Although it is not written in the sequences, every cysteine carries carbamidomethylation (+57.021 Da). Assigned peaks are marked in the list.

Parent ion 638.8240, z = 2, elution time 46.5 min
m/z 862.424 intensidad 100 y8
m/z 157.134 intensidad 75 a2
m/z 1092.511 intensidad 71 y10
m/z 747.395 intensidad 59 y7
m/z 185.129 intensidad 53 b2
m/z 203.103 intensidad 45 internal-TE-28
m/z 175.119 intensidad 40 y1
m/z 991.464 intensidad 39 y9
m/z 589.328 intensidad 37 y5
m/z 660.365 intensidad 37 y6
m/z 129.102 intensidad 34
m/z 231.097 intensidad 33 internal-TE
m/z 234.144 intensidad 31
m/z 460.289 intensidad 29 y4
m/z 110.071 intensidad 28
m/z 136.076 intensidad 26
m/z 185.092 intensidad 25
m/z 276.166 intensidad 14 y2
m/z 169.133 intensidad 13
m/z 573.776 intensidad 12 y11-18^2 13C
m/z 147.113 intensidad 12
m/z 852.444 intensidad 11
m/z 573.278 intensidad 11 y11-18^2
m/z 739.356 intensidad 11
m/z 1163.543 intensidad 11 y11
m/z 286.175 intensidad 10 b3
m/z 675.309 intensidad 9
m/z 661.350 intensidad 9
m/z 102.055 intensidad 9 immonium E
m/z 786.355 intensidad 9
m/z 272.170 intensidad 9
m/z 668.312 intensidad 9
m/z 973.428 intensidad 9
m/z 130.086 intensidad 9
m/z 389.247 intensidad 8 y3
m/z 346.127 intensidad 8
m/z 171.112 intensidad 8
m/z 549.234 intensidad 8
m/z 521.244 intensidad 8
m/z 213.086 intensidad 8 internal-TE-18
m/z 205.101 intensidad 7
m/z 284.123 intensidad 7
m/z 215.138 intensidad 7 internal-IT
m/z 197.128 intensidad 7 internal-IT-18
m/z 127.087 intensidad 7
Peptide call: LATEDSAEAITR - 99%
Modifications: none
Error: +2.2 ppm
Intensity explained: 70%
Bonds covered: 11 of 11
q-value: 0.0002
Observed mass: 1275.633 Da
Residues whose order the peaks leave open: none

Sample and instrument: Proteins were proteolysed with trypsin. Spectra were acquired by HCD fragmentation; the instrument was Q Exactive HF.